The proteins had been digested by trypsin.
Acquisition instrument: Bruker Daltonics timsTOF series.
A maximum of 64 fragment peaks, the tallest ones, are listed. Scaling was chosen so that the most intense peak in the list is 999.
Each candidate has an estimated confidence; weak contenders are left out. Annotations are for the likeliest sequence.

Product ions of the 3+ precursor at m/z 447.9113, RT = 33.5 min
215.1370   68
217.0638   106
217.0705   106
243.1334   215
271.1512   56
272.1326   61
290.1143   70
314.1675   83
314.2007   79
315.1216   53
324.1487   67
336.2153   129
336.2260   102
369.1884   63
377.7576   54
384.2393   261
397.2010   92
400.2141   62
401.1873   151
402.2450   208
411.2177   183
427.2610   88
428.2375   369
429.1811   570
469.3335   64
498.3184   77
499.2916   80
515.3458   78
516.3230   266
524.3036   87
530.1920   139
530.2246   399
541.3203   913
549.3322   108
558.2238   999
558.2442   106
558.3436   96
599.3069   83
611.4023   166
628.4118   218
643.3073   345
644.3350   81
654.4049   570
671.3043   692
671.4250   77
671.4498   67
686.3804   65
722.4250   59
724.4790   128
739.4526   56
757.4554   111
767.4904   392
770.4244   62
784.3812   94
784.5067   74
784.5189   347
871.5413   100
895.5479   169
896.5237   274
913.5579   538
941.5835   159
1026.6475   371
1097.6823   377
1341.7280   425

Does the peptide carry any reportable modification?
Yes, the peptide is modified: oxidation on M1 and dehydration on D2.

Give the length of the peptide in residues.
Number of residues: 11.

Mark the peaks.
| m/z | ion |
|---|---|
| 558.3436 | y4 |
| 671.4250 | y5 |
| 336.2153 | y5 2+ |
| 784.5189 | y6 |
| 913.5579 | y7 |
| 1026.6475 | y8 |
| 1097.6823 | y9 |
| 549.3322 | y9 2+ |
| 429.1811 | b4 |
| 558.2238 | b5 |
| 671.3043 | b6 |
| 784.3812 | b7 |
| 428.2375 | y3-NH3 |
| 541.3203 | y4-NH3 |
| 654.4049 | y5-NH3 |
| 767.4904 | y6-NH3 |
| 895.5479 | y7-H2O |
| 896.5237 | y7-NH3 |
| 217.0638 | a2 |
| 401.1873 | a4 |
| 530.2246 | a5 |
| 643.3073 | a6 |
| 1341.7280 | prec |
| 215.1370 | int LE-CO |
| 243.1334 | int LE |
| 271.1512 | int NR |

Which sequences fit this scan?
M(ox)D(-h2o)ALELLINRR (confidence 0.90)

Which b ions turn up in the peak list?
b4, b5, b6 and b7.

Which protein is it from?
Putative NAD(P)H nitroreductase YdjA (ydjA, P0ACY2, Escherichia coli), residues 1 to 11.

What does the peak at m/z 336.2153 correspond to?
m/z 336.2153 corresponds to y5 2+, i.e. the last 5 residues (LINRR), charge 2+.